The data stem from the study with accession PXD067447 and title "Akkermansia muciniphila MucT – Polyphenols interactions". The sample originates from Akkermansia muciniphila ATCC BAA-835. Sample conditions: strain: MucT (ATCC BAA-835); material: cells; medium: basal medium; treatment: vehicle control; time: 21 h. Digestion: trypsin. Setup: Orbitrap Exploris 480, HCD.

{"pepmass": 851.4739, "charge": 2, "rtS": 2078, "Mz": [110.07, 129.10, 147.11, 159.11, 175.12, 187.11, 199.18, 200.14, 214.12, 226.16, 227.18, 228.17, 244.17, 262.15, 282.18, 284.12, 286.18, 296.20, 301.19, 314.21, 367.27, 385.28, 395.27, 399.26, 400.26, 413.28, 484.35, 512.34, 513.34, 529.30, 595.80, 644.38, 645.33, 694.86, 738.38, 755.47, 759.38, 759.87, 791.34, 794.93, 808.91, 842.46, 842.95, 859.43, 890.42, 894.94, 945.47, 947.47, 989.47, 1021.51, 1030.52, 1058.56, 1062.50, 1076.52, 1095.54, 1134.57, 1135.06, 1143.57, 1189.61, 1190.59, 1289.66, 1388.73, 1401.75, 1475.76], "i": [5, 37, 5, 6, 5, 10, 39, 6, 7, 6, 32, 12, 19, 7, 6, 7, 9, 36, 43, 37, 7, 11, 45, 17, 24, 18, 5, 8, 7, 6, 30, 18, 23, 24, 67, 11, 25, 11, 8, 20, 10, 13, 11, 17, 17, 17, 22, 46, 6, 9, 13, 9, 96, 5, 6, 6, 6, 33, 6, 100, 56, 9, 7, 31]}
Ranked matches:
* IISVVKDGMDMIVGPK | 90%
Elemental formula: C75H132N18O22S2
Precursor mass error: +7.5 ppm
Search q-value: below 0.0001
Observed mass: 1700.933 Da
Stretches of unproven order: G8-D10
Annotation: 129.10 = y1-H2O, 147.11 = y1, 159.11 = internal SV-CO, 187.11 = internal SV, 199.18 = a2, 226.16 = y2-H2O, 227.18 = b2, 228.17 = internal VK, 244.17 = y2, 286.18 = internal SVV, 296.20 = b3-H2O, 301.19 = y3, 314.21 = b3, 385.28 = a4, 395.27 = b4-H2O, 399.26 = internal ISVV, 400.26 = y4, 413.28 = b4, 484.35 = a5, 512.34 = b5, 513.34 = y5, 595.80 = y11++, 644.38 = y6, 645.33 = y12++, 738.38 = y14++, 755.47 = b7, 794.93 = y15++, 842.46 = parent-H2O++, 842.95 = parent-NH3++, 947.47 = y9, 1058.56 = b10, 1062.50 = y10, 1190.59 = y11, 1289.66 = y12, 1388.73 = y13, 1401.75 = b13, 1475.76 = y14